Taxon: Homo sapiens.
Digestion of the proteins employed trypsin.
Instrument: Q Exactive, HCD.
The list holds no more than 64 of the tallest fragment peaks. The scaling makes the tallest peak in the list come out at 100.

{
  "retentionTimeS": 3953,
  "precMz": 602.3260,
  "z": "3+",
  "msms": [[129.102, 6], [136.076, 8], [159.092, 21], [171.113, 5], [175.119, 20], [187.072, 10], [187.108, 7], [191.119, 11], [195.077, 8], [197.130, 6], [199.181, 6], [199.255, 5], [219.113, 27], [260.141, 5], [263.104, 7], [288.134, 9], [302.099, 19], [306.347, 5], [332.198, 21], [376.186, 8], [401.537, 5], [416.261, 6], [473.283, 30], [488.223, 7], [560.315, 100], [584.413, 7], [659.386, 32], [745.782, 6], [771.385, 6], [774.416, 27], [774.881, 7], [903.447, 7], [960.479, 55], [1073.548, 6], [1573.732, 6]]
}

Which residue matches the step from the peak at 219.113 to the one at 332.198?
Measured gap 113.085 versus residue mass 113.084: a match to leucine or isoleucine (L/I).

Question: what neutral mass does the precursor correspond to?
1803.956 Da, where the mass equals 3 times (m/z − 1.00728).

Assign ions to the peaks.
immonium W (159.09), IG internal (171.11), y1 (175.12), GE internal (187.07), VS internal (187.11), a2 (191.12), b2 (219.11), TW-CO internal (260.14), TW internal (288.13), GEN[+0.9840] internal (302.10), b3 (332.20), y3 (416.26), y4 (473.28), y5 (560.32), y6 (659.39), y7 (774.42), y8 (903.45), y9 (960.48), y10 (1073.55)

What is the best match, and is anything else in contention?
FALITWIGEN[+0.9840]VSGLQR
Posterior probability: 0.99
Close rivals: none

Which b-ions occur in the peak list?
b2 and b3.